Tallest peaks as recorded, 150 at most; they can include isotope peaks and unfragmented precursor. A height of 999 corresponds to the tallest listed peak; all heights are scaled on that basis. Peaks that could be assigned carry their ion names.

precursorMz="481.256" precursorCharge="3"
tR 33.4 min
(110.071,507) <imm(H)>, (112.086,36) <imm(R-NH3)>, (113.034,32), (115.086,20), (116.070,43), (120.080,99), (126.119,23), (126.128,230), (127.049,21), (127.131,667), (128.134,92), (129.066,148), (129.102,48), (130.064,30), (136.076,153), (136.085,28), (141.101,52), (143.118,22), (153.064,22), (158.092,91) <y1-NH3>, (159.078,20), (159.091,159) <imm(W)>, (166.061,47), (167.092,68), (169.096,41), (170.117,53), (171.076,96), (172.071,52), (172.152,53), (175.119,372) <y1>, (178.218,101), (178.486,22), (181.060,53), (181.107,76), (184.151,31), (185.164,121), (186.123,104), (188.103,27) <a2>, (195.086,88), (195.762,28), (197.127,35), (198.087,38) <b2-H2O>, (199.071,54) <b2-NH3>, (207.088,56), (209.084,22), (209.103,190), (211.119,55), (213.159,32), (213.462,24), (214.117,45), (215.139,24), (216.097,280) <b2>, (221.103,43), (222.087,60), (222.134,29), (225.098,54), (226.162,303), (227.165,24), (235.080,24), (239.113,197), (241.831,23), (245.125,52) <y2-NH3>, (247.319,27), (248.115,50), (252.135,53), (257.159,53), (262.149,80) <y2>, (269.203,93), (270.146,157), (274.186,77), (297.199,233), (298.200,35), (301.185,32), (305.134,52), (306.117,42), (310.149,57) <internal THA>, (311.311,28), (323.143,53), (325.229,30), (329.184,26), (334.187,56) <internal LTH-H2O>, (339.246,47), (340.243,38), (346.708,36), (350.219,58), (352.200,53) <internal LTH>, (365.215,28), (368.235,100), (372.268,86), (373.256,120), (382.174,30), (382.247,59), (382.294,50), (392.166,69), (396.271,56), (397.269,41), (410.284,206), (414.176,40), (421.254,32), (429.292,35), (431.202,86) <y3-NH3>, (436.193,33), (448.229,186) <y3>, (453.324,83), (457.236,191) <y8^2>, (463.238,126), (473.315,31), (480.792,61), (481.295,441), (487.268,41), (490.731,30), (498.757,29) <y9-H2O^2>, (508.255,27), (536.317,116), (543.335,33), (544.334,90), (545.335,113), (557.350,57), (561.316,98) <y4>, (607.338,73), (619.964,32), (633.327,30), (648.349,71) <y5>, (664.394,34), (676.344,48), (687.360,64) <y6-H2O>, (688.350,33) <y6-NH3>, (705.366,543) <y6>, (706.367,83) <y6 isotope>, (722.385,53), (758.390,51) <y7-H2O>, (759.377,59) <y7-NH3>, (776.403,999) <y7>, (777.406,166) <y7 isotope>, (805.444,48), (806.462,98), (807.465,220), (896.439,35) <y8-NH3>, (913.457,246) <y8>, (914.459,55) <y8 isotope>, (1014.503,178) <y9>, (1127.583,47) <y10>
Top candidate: TNVLTHAGSLWSR
How sure: 99%
Elemental formula: C63H100N20O19
Intensity explained: 39%
Cleavages seen: 11 of 12
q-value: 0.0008
Protein's organism: Actinosynnema pretiosum
Stretches of unproven order: T1-N2
Probable co-eluting peptide: VLHAEGLDAYVVR/3 at m/z 481.26, with b2 213.159, y2 274.186, b3 350.219, y3 373.256, b4 421.254, y4 536.317, y6 722.385

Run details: Organism(s): Actinosynnema pretiosum. Conditions of this sample: strain: ATCC 31280; material: mycelium cell lysate; genotype: wild type; extract: photoaffinity probe pull-down, streptavidin enrichment; tmt mix: dead-YNE control probe (126) and QG-YNE AP-3 probe (127). Enzymatic digestion was performed using trypsin. Acquisition: HCD on Orbitrap Fusion Lumos.